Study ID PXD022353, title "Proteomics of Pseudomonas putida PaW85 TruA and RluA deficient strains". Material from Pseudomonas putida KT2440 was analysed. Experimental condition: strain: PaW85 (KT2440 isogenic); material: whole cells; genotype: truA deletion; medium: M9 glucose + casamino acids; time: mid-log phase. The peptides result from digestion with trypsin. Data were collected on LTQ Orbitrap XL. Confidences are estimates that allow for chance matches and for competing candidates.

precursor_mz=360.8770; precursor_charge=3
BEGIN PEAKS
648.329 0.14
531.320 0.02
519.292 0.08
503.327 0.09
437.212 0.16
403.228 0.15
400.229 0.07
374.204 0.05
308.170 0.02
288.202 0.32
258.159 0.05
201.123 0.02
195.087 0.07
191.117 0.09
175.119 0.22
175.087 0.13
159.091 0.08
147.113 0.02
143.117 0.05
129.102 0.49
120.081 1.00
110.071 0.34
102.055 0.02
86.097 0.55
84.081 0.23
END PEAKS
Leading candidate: HGIELKDLR - 0.99
Chemical formula: C47H81N15O14
Theoretical neutral mass: 1079.6087 Da
Mass error: +0.4 ppm
Bond coverage: 7 of 8
From protein: Ornithine carbamoyltransferase (argF, Q88NX4)
Fragment assignments:
* 175.119 = y1
* 288.202 = y2
* 403.228 = y3
* 531.320 = y4
* 195.087 = b2
* 308.170 = b3
* 437.212 = b4
* 84.081 = K-NH3 immonium
* 86.097 = L/I immonium
* 102.055 = E immonium
* 110.071 = H immonium